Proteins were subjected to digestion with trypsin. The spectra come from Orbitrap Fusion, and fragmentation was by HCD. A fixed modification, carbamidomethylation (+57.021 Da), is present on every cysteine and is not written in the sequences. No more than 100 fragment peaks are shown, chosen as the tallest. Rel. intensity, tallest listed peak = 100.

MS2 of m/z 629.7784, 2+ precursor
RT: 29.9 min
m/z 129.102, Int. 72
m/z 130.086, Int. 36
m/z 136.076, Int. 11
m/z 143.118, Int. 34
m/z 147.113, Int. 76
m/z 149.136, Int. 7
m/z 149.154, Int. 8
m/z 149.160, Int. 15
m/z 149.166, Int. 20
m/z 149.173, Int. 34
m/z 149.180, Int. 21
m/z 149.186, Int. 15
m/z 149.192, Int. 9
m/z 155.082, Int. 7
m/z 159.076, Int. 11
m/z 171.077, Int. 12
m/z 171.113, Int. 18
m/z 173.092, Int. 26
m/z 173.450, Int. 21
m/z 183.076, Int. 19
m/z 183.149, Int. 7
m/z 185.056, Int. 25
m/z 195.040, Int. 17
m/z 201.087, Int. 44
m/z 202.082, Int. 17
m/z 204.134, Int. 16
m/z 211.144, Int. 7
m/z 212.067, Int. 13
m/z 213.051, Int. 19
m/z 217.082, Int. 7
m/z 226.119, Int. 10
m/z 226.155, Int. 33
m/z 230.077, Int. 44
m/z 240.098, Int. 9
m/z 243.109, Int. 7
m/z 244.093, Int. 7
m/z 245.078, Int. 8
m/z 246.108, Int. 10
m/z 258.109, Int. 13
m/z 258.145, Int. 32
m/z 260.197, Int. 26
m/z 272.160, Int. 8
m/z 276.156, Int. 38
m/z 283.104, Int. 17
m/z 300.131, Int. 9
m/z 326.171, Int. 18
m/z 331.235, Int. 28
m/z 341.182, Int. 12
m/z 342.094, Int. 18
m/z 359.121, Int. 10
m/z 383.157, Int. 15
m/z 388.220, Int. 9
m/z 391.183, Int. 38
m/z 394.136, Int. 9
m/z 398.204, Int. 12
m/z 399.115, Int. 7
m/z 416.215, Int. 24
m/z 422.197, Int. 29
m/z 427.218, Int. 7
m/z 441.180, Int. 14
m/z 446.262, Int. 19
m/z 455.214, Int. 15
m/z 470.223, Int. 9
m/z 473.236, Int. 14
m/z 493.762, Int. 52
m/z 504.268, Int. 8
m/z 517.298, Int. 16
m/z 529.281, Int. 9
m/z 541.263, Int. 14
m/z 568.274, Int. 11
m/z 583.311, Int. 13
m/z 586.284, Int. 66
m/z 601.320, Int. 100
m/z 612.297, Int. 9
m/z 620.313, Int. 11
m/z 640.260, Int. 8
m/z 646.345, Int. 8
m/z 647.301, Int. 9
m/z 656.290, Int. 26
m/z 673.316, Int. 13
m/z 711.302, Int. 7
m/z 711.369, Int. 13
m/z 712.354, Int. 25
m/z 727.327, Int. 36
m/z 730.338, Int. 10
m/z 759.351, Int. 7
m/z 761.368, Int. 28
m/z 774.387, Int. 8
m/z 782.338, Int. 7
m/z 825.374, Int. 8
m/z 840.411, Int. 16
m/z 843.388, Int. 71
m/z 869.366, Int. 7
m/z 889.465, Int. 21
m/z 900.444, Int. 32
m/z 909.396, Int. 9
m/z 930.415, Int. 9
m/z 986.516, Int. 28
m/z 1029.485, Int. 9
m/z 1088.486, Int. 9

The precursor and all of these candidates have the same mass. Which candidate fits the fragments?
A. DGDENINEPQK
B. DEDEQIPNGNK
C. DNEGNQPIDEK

C.

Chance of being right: 0.90
Fragment ions:
129.102 → y(1)-H2O
130.086 → y(1)-NH3
147.113 → y(1)
202.082 → a(2)
212.067 → b(2)-H2O
213.051 → b(2)-NH3
230.077 → b(2)
258.145 → y(2)-H2O
276.156 → y(2)
300.131 → internal GNQ
326.171 → internal PID
342.094 → b(3)-NH3
359.121 → b(3)
391.183 → y(3)
399.115 → b(4)-NH3
455.214 → internal PIDE
504.268 → y(4)
583.311 → y(5)-H2O
601.320 → y(5)
711.369 → y(6)-H2O
712.354 → y(6)-NH3
900.444 → y(8)
1029.485 → y(9)